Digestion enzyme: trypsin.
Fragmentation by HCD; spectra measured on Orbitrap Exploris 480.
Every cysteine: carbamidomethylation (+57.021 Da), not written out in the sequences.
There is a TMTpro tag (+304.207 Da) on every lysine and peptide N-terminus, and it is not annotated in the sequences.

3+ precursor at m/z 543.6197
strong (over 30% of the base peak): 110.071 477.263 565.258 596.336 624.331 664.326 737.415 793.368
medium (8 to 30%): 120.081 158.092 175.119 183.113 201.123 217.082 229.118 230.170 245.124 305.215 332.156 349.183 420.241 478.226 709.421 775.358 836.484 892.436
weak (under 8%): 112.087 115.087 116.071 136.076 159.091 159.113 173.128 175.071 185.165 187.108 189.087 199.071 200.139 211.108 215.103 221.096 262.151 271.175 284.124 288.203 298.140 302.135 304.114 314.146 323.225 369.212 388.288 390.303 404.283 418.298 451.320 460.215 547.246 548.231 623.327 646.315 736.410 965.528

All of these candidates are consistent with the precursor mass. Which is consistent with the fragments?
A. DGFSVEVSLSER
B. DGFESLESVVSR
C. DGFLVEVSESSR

C, sequence DGFLVEVSESSR. Matching b and y ions: 4 for A, 5 for B and 14 for C.

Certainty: high
Assignments: b3 624.331; b4 737.415; y5 565.258; a3 596.336; y7 793.368; y6 664.326; b2 477.263; imm F 120.081; y1 175.119; y3 349.183; internal VE-CO 201.123; a4 709.421; y8 892.436; y1-NH3 158.092; internal VE 229.118; b1 420.241; y4 478.226; internal SE 217.082; y7-H2O 775.358; b5 836.484; y3-NH3 332.156; y2-NH3 245.124; whole tag 305.215; internal SE-CO 189.087; b6 965.528; y2 262.151; internal VS 187.108; imm R-NH3 112.087; internal SE-H2O 199.071; y5-H2O 547.246; y6-H2O 646.315; internal SES 304.114; y5-NH3 548.231; internal VS-CO 159.113; internal SS 175.071; y4-H2O 460.215; internal VE-H2O 211.108